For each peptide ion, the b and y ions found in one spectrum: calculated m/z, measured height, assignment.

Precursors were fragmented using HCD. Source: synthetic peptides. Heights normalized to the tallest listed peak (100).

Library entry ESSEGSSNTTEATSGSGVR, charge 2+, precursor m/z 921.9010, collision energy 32
175.119/42 "y1";217.082/49 "b2";562.294/63 "y6";
663.342/79 "y7";734.379/95 "y8";863.422/72 "y9";
964.469/100 "y10";1065.517/78 "y11";1179.560/81 "y12";
1266.592/89 "y13";1353.624/66 "y14";1410.646/50 "y15"

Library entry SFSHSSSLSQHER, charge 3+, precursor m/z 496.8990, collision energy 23
175.119/6 "y1";221.114/7 "y3++";235.108/19 "b2";
285.143/3 "y4++";304.162/8 "y2";322.140/6 "b3";
328.659/18 "y5++";360.651/1 "b7++";385.201/3 "y6++";
417.193/2 "b8++";428.717/3 "y7++";441.220/21 "y3";
459.199/5 "b4";460.709/4 "b9++";472.233/6 "y8++";
515.749/33 "y9++";524.738/1 "b10++";546.231/3 "b5";
569.279/12 "y4";584.279/30 "y10++";593.268/5 "b11++";
627.795/100 "y11++";633.263/1 "b6";656.311/19 "y5";
657.789/4 "b12++";701.329/2 "y12++";720.295/8 "b7";
769.395/1 "y6";833.379/5 "b8";856.427/1 "y7";
920.411/2 "b9";1030.491/4 "y9";1048.469/2 "b10"

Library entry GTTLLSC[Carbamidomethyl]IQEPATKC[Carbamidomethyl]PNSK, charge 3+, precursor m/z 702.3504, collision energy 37
147.113/14 "y1";159.076/10 "b2";234.145/11 "y2";
260.124/14 "b3";348.188/5 "y3";373.208/7 "b4";
445.241/58 "y4";501.755/13 "y9++";566.277/6 "y10++";
605.271/39 "y5";630.306/6 "y11++";733.355/19 "b7";
733.366/19 "y6";766.863/7 "y13++";810.379/18 "y14++";
834.414/12 "y7";866.921/8 "y15++";905.451/15 "y8";
1002.504/100 "y9";1131.546/20 "y10";1259.605/8 "y11";
1372.678/5 "b13";1372.689/5 "y12"

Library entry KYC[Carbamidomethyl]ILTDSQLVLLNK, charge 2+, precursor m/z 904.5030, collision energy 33
147.113/22 "y1";261.156/100 "y2";292.166/18 "b2";
374.240/57 "y3";447.723/2 "b7++";452.196/22 "b3";
487.324/85 "y4";491.239/7 "b8++";555.268/17 "b9++";
565.280/33 "b4";586.392/25 "y5";611.810/24 "b10++";
661.345/13 "b11++";678.364/37 "b5";699.476/10 "y6";
779.412/12 "b6";827.535/3 "y7";840.455/3 "y14++";
894.439/23 "b7";914.567/21 "y8";981.471/10 "b8";
1029.594/15 "y9";1109.530/54 "b9";1130.642/46 "y10";
1222.614/46 "b10";1243.726/45 "y11";1321.682/43 "b11";
1356.810/13 "y12";1434.766/18 "b12";1516.840/12 "y13";
1547.850/6 "b13";1679.904/5 "y14"

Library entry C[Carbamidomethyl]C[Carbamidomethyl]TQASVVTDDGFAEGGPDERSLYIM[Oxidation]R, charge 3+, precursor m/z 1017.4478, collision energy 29
175.119/21 "y1";321.069/68 "b2";422.116/36 "b3";
550.175/25 "b4";621.212/33 "b5";705.346/24 "y12++";
907.431/61 "y16++";964.944/49 "y17++";1022.457/14 "y18++";
1072.981/76 "y19++";1083.562/27 "y8";1122.516/95 "y20++";
1172.050/40 "y21++";1215.566/100 "y22++";1251.084/73 "y23++";
1315.114/26 "y24++";1365.637/48 "y25++"

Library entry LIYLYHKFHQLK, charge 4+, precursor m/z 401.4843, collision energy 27
147.113/100 "y1";227.175/26 "b2";260.197/69 "y2";
400.742/19 "y6++";405.233/8 "y9+++";448.580/6 "b10+++";
459.587/44 "y10+++";469.272/34 "y7++";525.314/19 "y4";
550.804/67 "y8++";607.346/55 "y9++";608.337/16 "b9++";
672.383/12 "y5";688.877/38 "y10++";800.478/14 "y6"

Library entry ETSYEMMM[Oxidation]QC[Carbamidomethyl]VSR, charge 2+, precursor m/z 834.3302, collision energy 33
175.119/43 "y1";231.098/17 "b2";262.151/78 "y2";
318.130/18 "b3";361.219/32 "y3";398.676/5 "y6++";
464.196/10 "y7++";481.193/12 "b4";521.250/61 "y4";
529.716/9 "y8++";610.235/9 "b5";649.309/70 "y5";
741.276/6 "b6";796.344/84 "y6";927.385/89 "y7";
1058.425/100 "y8";1187.468/65 "y9";1350.531/17 "y10";
1437.563/15 "y11"

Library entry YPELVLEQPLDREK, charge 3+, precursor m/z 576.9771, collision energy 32
147.113/3 "y1";216.632/3 "y3++";261.123/8 "b2";
274.145/1 "y4++";276.155/1 "y2";379.214/35 "y6++";
390.166/8 "b3";432.257/10 "y3";443.243/2 "y7++";
503.250/7 "b4";507.764/4 "y8++";547.283/16 "y4";
564.306/12 "y9++";602.318/16 "b5";613.841/12 "y10++";
660.367/13 "y5";670.383/17 "y11++";715.403/13 "b6";
727.388/1 "b12++";734.904/19 "y12++";757.420/100 "y6";
783.430/19 "y13++";844.445/7 "b7";885.479/11 "y7";
972.504/2 "b8";1014.521/11 "y8";1127.605/10 "y9";
1226.674/3 "y10";1339.758/1 "y11"

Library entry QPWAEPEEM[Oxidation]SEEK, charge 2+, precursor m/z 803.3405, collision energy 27
147.113/4 "y1";226.119/2 "b2";276.155/6 "y2";
405.198/1 "y3";412.198/3 "b3";449.179/1 "y7++";
483.235/1 "b4";492.230/4 "y4";497.705/9 "y8++";
562.227/1 "y9++";597.745/1 "y10++";612.278/2 "b5";
639.265/4 "y5";690.785/5 "y11++";739.311/4 "y12++";
768.308/5 "y6";897.351/2 "y7";994.403/100 "y8";
1123.446/17 "y9";1194.483/10 "y10";1380.562/9 "y11";
1459.568/1 "b12"

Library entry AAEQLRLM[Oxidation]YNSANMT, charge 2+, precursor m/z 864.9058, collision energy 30
120.066/14 "y1";143.081/47 "b2";251.106/62 "y2";
272.124/28 "b3";365.149/26 "y3";400.183/20 "b4";
513.267/13 "b5";603.800/34 "b10++";647.316/53 "b11++";
669.368/61 "b6";739.856/19 "b13++";782.452/44 "b7";
805.377/39 "b14++";929.487/100 "b8";1092.551/53 "b9";
1206.594/53 "b10";1293.626/25 "b11";1364.663/53 "b12";
1478.706/36 "b13"

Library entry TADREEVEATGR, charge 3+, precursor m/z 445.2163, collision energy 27
167.098/3 "y3++";173.092/18 "b2";175.119/4 "y1";
202.616/2 "y4++";232.140/13 "y2";267.138/1 "y5++";
287.135/1 "b5++";288.119/1 "b3";316.672/2 "y6++";
333.188/27 "y3";351.656/15 "b6++";381.193/2 "y7++";
401.190/5 "b7++";404.225/64 "y4";444.220/2 "b4";
465.712/3 "b8++";501.230/1 "b9++";523.765/11 "y9++";
533.268/69 "y5";573.263/7 "b5";581.278/100 "y10++";
616.797/58 "y11++";632.336/10 "y6";702.305/66 "b6";
761.379/1 "y7";801.374/27 "b7";890.421/1 "y8";
930.416/8 "b8";1001.453/2 "b9"